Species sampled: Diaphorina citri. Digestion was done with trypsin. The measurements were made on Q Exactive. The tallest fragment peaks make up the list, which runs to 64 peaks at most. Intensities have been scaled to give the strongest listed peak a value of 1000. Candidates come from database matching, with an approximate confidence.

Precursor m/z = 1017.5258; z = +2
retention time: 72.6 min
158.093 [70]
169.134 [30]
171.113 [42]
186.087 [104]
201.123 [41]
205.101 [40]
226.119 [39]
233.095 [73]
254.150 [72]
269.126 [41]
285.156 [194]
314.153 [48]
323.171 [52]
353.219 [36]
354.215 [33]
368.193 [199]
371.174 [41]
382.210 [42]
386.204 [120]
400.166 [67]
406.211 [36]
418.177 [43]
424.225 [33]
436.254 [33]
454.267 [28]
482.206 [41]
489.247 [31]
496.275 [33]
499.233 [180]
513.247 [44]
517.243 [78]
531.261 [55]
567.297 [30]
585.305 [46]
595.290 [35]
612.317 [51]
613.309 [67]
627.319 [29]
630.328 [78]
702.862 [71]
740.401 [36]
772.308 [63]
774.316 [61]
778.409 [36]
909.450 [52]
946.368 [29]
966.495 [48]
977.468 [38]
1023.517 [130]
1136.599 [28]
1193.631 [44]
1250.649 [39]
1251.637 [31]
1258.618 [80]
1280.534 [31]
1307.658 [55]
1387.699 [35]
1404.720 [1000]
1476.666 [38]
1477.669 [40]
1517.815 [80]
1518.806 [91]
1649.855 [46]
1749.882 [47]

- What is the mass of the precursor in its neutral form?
  Neutral mass = 2 × (m/z − 1.00728) = 2033.037 Da.

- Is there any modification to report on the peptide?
  No modifications to list.

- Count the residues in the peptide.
  It has 20 residues.

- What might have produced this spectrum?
  NAVTMLPGGGIGPELMSYVK
Est. probability: 99%

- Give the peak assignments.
  1404.72 → y14
368.19 → b4-H2O
285.16 → b3
499.23 → b5-H2O
1023.52 → y9
386.20 → b4
186.09 → b2
1518.81 → y15 isotope
1517.82 → y15
630.33 → b6
517.24 → b5
233.10 → TM internal
702.86 → y14++
158.09 → a2
613.31 → b6-NH3
1307.66 → y13
612.32 → b6-H2O
966.50 → y8
1749.88 → y17
1193.63 → y11
382.21 → PGGGI internal
171.11 → AV internal
201.12 → VT internal
269.13 → PGGG internal
205.10 → TM-CO internal
1250.65 → y12
740.40 → y6
1387.70 → y14-NH3
496.28 → y4
489.25 → a5
627.32 → y5
1136.60 → y10